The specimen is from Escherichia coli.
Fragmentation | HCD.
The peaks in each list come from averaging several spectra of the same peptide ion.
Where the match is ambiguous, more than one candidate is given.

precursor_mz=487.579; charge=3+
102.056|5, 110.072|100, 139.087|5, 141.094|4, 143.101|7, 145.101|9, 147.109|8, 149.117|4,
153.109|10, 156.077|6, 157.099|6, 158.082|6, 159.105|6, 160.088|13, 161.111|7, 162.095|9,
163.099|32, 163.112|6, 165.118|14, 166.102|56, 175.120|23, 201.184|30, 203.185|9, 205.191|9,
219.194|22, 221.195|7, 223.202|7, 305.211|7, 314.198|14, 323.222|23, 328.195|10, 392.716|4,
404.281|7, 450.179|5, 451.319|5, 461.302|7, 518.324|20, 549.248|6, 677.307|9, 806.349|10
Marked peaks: 175.120 (y1 +R), 450.179 (y3 +C[Carbamidomethyl]D), 549.248 (y4 +V), 677.307 (y5 +Q), 806.349 (y6 +E), 404.281 (b1 +[iTRAQ8plex]-V), 461.302 (b2 +G), 518.324 (b3 +G), 328.195 (b4 2+ +H), 392.716 (b5 2+ +E), 102.056 (imm. E), 110.072 (imm. H), 305.211 (tag ion)
Peptide call: [iTRAQ8plex]-VGGHEQVC[Carbamidomethyl]DR
Estimated confidence: 99%
PTMs: an iTRAQ 8-plex tag on the N-terminus and carbamidomethylation on C8 | Elemental formula: C52[13C]7H97N20[15N]O20S | Bond coverage: 8 of 9 | Protein match: Uncharacterized protein YchH (ychH, P0AB49) | Residues: 63-72 | Residues the ladder does not order: C8-D9